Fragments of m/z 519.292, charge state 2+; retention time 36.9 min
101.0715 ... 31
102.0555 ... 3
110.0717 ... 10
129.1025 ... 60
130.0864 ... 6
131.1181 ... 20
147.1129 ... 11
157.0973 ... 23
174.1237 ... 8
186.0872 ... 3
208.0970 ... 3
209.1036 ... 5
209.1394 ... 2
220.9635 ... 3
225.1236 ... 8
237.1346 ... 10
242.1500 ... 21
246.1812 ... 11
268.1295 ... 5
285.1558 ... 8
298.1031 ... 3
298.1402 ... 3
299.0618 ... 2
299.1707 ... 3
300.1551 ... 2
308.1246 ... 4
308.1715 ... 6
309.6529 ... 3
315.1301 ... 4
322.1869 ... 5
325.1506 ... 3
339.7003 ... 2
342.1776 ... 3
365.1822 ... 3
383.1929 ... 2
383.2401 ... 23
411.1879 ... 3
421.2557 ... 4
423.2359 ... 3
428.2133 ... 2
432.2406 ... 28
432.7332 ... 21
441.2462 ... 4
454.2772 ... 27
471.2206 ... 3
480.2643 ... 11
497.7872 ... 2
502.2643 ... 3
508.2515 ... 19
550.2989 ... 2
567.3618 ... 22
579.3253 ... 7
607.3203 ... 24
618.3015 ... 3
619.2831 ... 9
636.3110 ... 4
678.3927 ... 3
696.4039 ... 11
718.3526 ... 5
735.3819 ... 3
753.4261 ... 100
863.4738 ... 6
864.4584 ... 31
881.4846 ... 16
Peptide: [+43.0058]-LQGEIAHVK
Estimated confidence: 0.85
Mods: carbamylation on the N-terminus
Chemical formula: C45H76N14O14
Calculated mass: 1036.5665 Da
Share of listed intensity explained: 74%
Bonds covered: 8 of 8
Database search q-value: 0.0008
From protein: Keratin, type II cytoskeletal 2 epidermal (KRT2, P35908)
Matched peaks: 101.0715 is imm(Q), 102.0555 is imm(E), 110.0717 is imm(H), 129.1025 is a1, 130.0864 is y1-NH3, 147.1129 is y1, 157.0973 is b1, 186.0872 is int(QG), 209.1036 is int(AH), 209.1394 is int(HV-CO), 237.1346 is int(HV), 246.1812 is y2, 268.1295 is b2-NH3, 285.1558 is b2, 300.1551 is int(GEI), 308.1715 is int(AHV), 315.1301 is int(QGE), 322.1869 is int(IAH), 325.1506 is b3-NH3, 339.7003 is y6-H2O(2+), 342.1776 is b3, 383.2401 is y3, 421.2557 is int(IAHV), 428.2133 is int(QGEI), 432.2406 is y8-H2O(2+), 432.7332 is y8-NH3(2+), 441.2462 is y8(2+), 454.2772 is y4, 471.2206 is b4, 567.3618 is y5, 678.3927 is y6-H2O, 696.4039 is y6, 753.4261 is y7, 863.4738 is y8-H2O, 864.4584 is y8-NH3, 881.4846 is y8

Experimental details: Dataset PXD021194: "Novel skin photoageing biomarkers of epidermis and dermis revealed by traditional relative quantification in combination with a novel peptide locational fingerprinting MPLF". This one is from Homo sapiens. Peptides were generated by digestion with trypsin. These are HCD spectra acquired on Q Exactive.